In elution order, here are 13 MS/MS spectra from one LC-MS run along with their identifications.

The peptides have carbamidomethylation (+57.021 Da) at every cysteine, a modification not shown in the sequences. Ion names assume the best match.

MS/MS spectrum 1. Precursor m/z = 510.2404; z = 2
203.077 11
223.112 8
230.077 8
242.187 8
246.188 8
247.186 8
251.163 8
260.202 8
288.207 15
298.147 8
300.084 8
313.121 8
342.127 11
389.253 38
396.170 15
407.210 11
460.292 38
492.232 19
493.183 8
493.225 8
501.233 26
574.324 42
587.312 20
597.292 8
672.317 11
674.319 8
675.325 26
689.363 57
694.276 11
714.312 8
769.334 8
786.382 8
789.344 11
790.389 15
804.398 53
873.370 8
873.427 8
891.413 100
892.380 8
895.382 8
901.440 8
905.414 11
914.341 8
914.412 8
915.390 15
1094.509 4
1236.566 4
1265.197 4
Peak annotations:
- 891.413: y8+
- 689.363: y6+
- 804.398: y7+
- 574.324: y5+
- 389.253: y3+
- 460.292: y4+
- 501.233: p-H2O++
- 288.207: y2+
- 230.077: internal DN
- 313.121: b4-H2O+
- 786.382: y7-H2O+
- 873.427: y8-H2O+
Potential peptides:
* GASDDNATIR 99%
Cleavages seen: 7 of 9 | Order not fixed by the main ion series: G1-A2, I9-R10

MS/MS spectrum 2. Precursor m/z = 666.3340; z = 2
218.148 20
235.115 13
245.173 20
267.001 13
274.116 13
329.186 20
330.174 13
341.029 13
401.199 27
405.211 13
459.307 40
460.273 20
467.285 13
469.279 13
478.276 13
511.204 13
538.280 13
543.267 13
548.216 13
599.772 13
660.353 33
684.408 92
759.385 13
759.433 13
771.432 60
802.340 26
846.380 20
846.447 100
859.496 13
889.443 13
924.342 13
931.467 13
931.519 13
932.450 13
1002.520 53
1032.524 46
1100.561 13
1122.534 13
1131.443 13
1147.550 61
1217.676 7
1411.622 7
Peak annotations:
- 684.408: y6+
- 1147.550: y10+
- 771.432: y7+
- 1032.524: y9+
- 401.199: b4+
- 218.148: y2+
- 329.186: y3-NH3+
- 931.467: y8+
Potential peptides:
* ALDTCSPQLQAK 99%
Cleavages seen: 6 of 11 | Order not fixed by the main ion series: A1-L2, P7-Q10, A11-K12

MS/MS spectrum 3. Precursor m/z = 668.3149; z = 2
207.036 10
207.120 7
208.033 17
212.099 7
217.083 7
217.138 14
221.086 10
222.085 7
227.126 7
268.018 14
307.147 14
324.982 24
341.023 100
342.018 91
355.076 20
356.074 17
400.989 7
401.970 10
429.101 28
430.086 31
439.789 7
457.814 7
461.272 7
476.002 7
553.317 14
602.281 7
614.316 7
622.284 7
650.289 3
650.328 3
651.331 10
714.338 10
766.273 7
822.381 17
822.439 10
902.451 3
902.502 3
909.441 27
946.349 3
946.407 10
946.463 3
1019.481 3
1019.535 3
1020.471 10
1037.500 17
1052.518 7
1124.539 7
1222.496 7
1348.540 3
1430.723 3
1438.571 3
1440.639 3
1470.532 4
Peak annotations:
- 909.441: y8+
- 1037.500: y9+
- 307.147: y2+
- 714.338: b7+
- 1020.471: y9-NH3+
- 602.281: y11-H2O++
- 622.284: y5+
- 1124.539: y10+
- 1019.481: y9-H2O+
Potential peptides:
* NPSQSSIDSLCK 90%
Cleavages seen: 5 of 11 | Order not fixed by the main ion series: N1-P2, S5-I7, D8-L10, C11-K12

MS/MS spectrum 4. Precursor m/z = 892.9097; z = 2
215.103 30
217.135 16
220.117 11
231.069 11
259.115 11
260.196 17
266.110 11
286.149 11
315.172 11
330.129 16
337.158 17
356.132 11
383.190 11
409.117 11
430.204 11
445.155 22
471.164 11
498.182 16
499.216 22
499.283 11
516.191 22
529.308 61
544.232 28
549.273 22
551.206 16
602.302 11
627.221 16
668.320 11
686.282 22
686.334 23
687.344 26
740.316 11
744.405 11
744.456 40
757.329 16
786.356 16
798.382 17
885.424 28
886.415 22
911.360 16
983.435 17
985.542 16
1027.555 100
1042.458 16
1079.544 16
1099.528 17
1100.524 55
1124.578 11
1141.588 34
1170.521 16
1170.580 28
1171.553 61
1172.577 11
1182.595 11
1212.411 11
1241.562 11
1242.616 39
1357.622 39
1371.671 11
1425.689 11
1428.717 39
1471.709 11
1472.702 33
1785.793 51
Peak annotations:
- 215.103: b2+
- 885.424: y7+
- 544.232: b5+
- 1170.580: y10+
- 686.334: y5+
- 549.273: y4+
- 260.196: y2+
- 1099.528: y9+
- 668.320: y5-H2O+
Potential peptides:
* VDVDDAADVAQHCEIK 90%
Cleavages seen: 8 of 15 | Order not fixed by the main ion series: V1-D2, V3-D5, D8-V9, A10-Q11, C13-E14, I15-K16

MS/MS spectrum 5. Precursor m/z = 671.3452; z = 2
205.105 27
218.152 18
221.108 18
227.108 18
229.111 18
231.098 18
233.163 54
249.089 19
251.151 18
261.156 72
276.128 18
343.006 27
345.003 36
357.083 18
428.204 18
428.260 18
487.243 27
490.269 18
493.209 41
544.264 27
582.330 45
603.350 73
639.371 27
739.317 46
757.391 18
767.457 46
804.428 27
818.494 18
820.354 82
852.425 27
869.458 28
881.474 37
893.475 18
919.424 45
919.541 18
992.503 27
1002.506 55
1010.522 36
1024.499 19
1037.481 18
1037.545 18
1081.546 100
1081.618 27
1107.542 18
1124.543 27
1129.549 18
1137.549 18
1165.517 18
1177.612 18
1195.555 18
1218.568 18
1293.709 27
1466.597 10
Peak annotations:
- 603.350: y6+
- 869.458: y8+
- 852.425: b7+
- 1124.543: b10+
- 490.269: y5+
- 218.152: y2+
- 1195.555: b11+
Potential peptides:
* [-17.0265]-QLTFHEIGQSAK 90%
Cleavages seen: 5 of 11 | Order not fixed by the main ion series: Q1-F4, H5-E6, G8-S10

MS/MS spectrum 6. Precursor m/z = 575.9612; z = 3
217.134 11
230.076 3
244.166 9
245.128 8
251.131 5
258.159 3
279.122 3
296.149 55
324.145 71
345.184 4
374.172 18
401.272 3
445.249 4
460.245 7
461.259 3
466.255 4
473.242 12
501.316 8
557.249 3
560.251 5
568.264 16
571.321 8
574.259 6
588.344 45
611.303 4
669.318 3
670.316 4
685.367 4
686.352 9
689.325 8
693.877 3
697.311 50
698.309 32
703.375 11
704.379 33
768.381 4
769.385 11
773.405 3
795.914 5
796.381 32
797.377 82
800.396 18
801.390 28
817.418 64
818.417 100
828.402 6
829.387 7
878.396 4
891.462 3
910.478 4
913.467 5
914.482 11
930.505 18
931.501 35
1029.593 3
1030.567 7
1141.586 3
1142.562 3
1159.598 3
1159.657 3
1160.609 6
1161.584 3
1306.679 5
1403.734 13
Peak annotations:
- 324.145: b2+
- 817.418: y7+
- 296.149: a2+
- 697.311: b5+
- 588.344: y5+
- 796.381: b6+
- 698.309: b5+ iso1
- 374.172: internal PFE
- 930.505: y8+
- 800.396: y7-NH3+
- 568.264: b4+
- 473.242: internal PFEV
- 703.375: y6+
- 217.134: internal PF-CO
- 686.352: y6-NH3+
- 244.166: y2+
- 245.128: internal PF
- 571.321: y5-NH3+
- 501.316: y4+
- 913.467: y8-NH3+
- 560.251: internal WPFE
- 768.381: a6+
- 685.367: y6-H2O+
- 669.318: a5+
- 230.076: internal ND
- 1141.586: y10-NH3+
- 891.462: b7-H2O+
- 258.159: internal TR
Potential peptides:
* HWPFEVINDSTRPK 99%
Cleavages seen: 9 of 13 | Order not fixed by the main ion series: H1-W2, P3-F4, T11-R12, P13-K14

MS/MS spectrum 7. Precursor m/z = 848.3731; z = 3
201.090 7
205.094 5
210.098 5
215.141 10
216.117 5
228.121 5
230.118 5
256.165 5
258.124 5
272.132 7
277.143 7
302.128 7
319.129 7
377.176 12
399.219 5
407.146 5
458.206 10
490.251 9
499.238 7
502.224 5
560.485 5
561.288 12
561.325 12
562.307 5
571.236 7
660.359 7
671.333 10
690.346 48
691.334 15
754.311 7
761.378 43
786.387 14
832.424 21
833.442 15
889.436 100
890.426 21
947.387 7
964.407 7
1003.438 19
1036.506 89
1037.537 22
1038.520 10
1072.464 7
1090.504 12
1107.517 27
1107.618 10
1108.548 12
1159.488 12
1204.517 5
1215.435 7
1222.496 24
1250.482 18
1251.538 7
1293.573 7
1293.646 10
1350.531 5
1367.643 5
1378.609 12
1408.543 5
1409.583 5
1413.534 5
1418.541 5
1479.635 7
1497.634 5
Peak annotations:
- 889.436: y9+
- 1036.506: y10+
- 690.346: y6+
- 761.378: y7+
- 1222.496: a11+
- 832.424: y8+
- 1003.438: b9+
- 1250.482: b11+
- 786.387: b7+
- 377.176: y3+
- 1090.504: y11-NH3+
- 1293.646: y12+
- 215.141: a2+
- 201.090: internal AE
- 272.132: y2-H2O+
- 754.311: b13++
- 1072.464: b10-H2O+
- 258.124: internal WA
- 502.224: b9++
- 1418.541: b12-H2O+
Potential peptides:
* EIRDQGSCGSCWAFGAAEAISDR 90%
Cleavages seen: 9 of 22 | Order not fixed by the main ion series: E1-S7, C8-G9, S10-C11, W12-A13, E18-I20, S21-R23

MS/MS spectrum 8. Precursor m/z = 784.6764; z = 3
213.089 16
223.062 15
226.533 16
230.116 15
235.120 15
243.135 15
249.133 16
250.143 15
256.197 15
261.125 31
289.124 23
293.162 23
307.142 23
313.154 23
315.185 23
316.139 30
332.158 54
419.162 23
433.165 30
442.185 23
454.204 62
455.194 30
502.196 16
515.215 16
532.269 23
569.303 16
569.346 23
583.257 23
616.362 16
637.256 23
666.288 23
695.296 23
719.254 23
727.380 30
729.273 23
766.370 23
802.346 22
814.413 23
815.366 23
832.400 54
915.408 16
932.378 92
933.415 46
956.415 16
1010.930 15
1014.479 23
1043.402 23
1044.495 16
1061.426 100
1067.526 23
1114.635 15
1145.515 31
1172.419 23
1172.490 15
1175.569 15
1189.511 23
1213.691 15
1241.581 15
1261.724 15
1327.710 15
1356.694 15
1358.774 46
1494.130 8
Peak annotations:
- 1061.426: y8+
- 932.378: y7+
- 454.204: y3+
- 832.400: b7+
- 332.158: b3+
- 261.125: b2+
- 1145.515: b10-H2O+
- 637.256: y10-NH3++
- 307.142: y2+
- 583.257: y4+
- 815.366: b7-NH3+
- 1043.402: y8-H2O+
- 1044.495: b9-H2O+
- 1010.930: y16++
Potential peptides:
* [+42.0106]-AFAGKWETETQEGYEEFCK 90%
Cleavages seen: 8 of 18 | Order not fixed by the main ion series: A1-F2, G4-E7, T8-Q11, G13-E15, C18-K19

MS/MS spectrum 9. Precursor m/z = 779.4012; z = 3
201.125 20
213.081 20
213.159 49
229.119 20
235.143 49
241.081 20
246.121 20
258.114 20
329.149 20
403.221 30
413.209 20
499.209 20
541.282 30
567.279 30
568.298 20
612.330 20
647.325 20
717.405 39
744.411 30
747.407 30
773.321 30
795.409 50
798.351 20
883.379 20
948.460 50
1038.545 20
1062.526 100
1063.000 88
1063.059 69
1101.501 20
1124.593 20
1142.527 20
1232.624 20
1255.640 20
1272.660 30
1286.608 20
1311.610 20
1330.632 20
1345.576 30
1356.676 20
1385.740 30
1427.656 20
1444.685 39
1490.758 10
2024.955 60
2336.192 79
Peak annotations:
- 1062.526: y17++
- 2336.192: p+
- 2024.955: y16+
- 795.409: y6+
- 948.460: y15++
- 213.159: b2+
- 541.282: y9++
- 1255.640: b10+
- 1311.610: y11+
- 1356.676: b11+
Potential peptides:
* LVVEWELRDDTGKDLFCIK 90%
Cleavages seen: 7 of 18 | Order not fixed by the main ion series: L1-V2, W5-R8, G12-K13, D14-K19

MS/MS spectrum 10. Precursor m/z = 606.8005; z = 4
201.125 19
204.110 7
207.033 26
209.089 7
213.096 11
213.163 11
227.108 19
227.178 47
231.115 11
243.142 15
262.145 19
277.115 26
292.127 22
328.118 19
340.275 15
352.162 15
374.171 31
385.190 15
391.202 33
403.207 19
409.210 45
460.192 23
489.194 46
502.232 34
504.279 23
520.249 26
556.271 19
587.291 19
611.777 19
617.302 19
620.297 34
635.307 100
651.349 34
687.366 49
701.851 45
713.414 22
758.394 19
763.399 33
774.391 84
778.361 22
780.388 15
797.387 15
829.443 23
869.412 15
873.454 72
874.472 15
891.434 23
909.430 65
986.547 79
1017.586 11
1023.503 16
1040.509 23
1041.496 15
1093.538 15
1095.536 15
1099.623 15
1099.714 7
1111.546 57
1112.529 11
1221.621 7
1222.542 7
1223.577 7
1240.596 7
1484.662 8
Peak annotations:
- 635.307: y5+
- 909.430: b7+
- 1111.546: y9+
- 489.194: internal PEFD
- 409.210: y3+
- 620.297: y10++
- 651.349: b5+
- 391.202: b3+
- 763.399: y6+
- 374.171: b3-NH3+
- 520.249: y4-H2O+
- 891.434: b7-H2O+
- 1040.509: y8+
- 504.279: b4+
- 617.302: y5-H2O+
- 556.271: y9++
- 780.388: b6+
- 1093.538: y9-H2O+
Potential peptides:
* FKDIFEEIYQANYKPEFDK 99%
Cleavages seen: 11 of 18 | Order not fixed by the main ion series: F1-D3, I8-Y9, N12-Y13, P15-E16, F17-K19

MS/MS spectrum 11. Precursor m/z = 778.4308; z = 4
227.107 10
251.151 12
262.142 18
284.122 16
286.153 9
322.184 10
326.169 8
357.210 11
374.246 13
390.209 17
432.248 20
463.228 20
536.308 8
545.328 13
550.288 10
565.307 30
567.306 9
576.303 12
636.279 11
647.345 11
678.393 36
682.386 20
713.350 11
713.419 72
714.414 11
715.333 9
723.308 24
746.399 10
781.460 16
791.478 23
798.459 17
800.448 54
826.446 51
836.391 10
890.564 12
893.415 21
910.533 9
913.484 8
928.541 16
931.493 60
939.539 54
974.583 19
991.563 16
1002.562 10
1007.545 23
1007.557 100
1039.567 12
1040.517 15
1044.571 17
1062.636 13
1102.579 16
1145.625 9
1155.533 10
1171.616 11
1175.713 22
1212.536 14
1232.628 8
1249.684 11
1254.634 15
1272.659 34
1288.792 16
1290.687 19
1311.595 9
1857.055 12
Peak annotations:
- 1007.557: y9+
- 713.419: b13++
- 678.393: b6+
- 565.307: b5+
- 791.478: b7+
- 1175.713: b11+
- 432.248: y4+
- 682.386: y6+
- 463.228: internal PEVH
- 974.583: b9-NH3+
- 262.142: y2+
- 1102.579: y20-NH3++
- 1288.792: b12+
- 781.460: y7+
- 284.122: internal PAD
- 928.541: b17++
- 545.328: y5+
- 326.169: internal PEV
Potential peptides:
* ILSHNILVTLAIHFPADFTPEVHIAVDK 90%
Cleavages seen: 13 of 27 | Order not fixed by the main ion series: I1-N5, V8-A11, F14-D17, F18-T19, P20-E21, A25-V26, D27-K28

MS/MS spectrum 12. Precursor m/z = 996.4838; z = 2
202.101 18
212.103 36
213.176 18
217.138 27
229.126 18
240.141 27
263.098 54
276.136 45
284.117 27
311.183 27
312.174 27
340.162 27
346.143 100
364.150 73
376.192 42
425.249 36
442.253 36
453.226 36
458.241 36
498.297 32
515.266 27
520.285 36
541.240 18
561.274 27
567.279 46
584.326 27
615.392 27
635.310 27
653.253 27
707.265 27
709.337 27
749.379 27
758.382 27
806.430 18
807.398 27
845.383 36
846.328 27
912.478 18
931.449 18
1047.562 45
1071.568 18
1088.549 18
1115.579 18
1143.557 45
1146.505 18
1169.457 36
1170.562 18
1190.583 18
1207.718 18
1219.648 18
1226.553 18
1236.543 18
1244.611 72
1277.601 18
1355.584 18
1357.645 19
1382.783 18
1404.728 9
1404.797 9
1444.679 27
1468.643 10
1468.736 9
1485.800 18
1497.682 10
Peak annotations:
- 346.143: b3-H2O+
- 364.150: b3+
- 1244.611: b12-H2O+
- 263.098: b2+
- 567.279: y5+
- 845.383: y7+
- 749.379: y14-H2O++
- 758.382: y14++
- 635.310: b6+
- 1444.679: y13+
- 1357.645: y12+
- 1226.553: y11-H2O+
Potential peptides:
* DFTLASLTGQLDYSGFEK 90%
Cleavages seen: 7 of 17 | Order not fixed by the main ion series: D1-F2, L7-L11, D12-Y13, S14-K18

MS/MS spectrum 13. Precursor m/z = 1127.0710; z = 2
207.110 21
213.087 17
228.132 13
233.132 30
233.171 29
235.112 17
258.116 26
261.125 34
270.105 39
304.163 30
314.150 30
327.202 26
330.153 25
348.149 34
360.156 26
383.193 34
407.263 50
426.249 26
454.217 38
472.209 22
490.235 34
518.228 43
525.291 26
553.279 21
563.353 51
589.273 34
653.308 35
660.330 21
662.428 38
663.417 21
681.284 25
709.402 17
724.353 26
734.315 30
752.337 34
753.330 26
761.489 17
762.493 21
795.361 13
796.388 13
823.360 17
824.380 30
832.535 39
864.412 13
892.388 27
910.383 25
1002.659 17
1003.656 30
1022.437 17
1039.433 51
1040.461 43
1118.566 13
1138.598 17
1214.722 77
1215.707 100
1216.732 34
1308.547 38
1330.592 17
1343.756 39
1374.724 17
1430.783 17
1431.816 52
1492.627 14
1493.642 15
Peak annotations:
- 1214.722: y12+
- 1039.433: b10+
- 563.353: y5+
- 407.263: y3+
- 832.535: y8+
- 1343.756: y13+
- 270.105: internal PDG
- 1308.547: b13+
- 662.428: y6+
- 261.125: b2+
- 348.149: b3+
- 383.193: internal PDGL
- 752.337: b7+
- 304.163: internal GVF
- 233.132: a2+
- 734.315: b7-H2O+
- 892.388: b9-H2O+
- 327.202: internal AVVG
- 681.284: b6+
- 910.383: b9+
- 1430.783: y14+
- 823.360: b8+
- 761.489: y7+
- 795.361: a8+
- 1118.566: p-NH3++
Potential peptides:
* YPSFGEAASEPDGLAVVGVFLK 99%
Cleavages seen: 13 of 21 | Order not fixed by the main ion series: Y1-P2, F4-E6, P11-G13, G18-V19, F20-K22

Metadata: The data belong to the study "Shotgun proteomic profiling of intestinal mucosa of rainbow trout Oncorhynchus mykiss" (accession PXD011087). The sample was prepared from Oncorhynchus mykiss. Sample conditions: material: posterior intestinal mucosa; treatment: Yersinia ruckeri biotype 1 (CSF007-82) bath exposure; time: 3 days post exposure; extract: FASP tryptic digest. Digestion was done with trypsin. Data were collected on TripleTOF 5600.